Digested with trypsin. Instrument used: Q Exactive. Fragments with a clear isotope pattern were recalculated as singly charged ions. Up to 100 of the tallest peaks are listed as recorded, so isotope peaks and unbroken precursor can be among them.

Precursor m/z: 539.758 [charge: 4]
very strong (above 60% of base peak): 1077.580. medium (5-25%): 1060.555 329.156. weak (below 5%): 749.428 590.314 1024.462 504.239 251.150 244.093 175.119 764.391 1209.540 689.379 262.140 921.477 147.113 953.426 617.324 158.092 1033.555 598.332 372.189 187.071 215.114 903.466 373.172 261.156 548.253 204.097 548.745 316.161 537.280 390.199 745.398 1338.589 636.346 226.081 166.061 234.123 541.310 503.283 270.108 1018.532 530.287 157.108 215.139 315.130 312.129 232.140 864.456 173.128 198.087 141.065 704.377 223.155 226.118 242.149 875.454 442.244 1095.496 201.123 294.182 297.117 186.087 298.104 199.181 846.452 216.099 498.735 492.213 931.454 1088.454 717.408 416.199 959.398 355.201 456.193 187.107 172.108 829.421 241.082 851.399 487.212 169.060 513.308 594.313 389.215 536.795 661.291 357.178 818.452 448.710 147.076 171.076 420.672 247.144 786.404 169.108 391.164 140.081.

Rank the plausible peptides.
LHMDRNEGAANEEVSLQDK
Confidence in the match: very strong, 99%

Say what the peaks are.
147.113 is y1; 223.155 is a2; 251.150 is b2; 262.140 is y2; 372.189 is y3-H2O; 373.172 is y3-NH3; 390.199 is y3; 448.710 is b7 2+; 503.283 is y4; 548.253 is b10 2+; 590.314 is y5; 689.379 is y6; 953.426 is b8; 1024.462 is b9; 1095.496 is b10; 1209.540 is b11; 1338.589 is b12

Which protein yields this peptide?
DNA replication licensing factor MCM7 (mcm-7, O16297), residues 117 to 135.